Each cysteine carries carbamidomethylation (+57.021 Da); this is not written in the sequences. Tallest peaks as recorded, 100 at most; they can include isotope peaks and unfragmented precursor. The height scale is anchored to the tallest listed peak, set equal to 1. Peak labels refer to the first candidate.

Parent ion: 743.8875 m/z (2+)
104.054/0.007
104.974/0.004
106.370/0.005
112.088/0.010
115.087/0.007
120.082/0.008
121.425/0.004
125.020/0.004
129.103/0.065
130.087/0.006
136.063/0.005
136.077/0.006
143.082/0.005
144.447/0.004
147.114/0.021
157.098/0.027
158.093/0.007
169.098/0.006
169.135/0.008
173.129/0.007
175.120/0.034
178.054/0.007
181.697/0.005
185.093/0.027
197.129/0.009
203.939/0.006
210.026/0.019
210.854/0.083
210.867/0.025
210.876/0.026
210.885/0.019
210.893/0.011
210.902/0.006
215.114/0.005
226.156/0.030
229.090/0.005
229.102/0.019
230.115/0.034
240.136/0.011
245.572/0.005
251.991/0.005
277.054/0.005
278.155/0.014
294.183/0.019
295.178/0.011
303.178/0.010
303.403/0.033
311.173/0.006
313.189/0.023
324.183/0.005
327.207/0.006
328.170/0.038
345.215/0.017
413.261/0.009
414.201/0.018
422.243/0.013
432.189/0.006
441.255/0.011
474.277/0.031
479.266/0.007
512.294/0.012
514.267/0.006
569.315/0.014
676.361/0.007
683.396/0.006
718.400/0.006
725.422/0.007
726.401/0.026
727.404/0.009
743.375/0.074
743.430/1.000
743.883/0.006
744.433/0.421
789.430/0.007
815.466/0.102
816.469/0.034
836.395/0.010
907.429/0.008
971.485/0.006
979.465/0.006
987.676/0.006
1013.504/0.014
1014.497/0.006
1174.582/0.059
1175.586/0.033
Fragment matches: {"147.114": "y1 +K", "278.155": "y2 +M", "474.277": "y4 +PV", "676.361": "y6 +AM", "836.395": "y7 +C", "907.429": "y8 +A", "1174.582": "y11 +PVA", "185.093": "b2 +SP", "313.189": "b3 +K", "1013.504": "b10", "129.103": "y1-H2O", "130.087": "y1-NH3", "295.178": "b3-H2O", "157.098": "a2", "743.883": "parent 2+", "328.170": "int MPV", "104.054": "imm(M)", "1175.586": "y11 13C"}
Candidate sequences:
  SPKPVAACAMPVMK - very strong
Calculated mass: 1485.7506 Da; Order taken from the database: S1-P2, P4-A6, A9-M10, P11-V12

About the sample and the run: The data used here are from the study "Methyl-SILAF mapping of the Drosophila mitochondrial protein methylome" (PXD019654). Species: Drosophila melanogaster. The protease here was trypsin. How were the ions fragmented? By HCD.